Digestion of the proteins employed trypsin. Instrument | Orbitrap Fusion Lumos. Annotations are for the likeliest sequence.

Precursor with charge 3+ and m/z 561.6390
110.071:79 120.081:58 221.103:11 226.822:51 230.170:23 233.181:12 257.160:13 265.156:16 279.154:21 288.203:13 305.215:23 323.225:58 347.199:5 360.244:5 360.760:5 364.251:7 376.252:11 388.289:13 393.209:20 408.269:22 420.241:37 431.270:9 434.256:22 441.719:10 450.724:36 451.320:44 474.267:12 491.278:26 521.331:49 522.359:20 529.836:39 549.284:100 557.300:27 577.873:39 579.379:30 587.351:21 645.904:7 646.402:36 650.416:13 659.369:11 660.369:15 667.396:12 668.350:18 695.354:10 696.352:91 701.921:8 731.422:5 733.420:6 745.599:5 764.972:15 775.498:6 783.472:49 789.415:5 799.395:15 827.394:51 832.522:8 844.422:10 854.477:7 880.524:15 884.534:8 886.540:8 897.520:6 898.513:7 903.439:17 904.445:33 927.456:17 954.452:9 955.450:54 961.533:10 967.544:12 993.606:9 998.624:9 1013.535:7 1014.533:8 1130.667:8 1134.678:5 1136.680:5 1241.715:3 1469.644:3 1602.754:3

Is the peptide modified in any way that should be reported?
Yes (a TMTpro tag on the N-terminus).

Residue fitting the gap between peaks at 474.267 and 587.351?
Observed 113.084, residue mass 113.084, matched to leucine or isoleucine (L/I).

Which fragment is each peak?
y(2) +LR 288.203, y(4) +GE 474.267, y(5) +I 587.351, y(7) +PV 783.472, y(9) +DD 1013.535, b(1) +(tmtpro)-D 420.241, b(2) +H 557.300, b(2) 2+ 279.154, b(4) 2+ +LD 393.209, b(5) 2+ +D 450.724, b(5)-H2O 2+ 441.719, H immonium 110.071, cleaved tag 305.215, y(9) isotope 1014.533

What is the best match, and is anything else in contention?
  (tmtpro)-DHLDDPVIGELR (very high)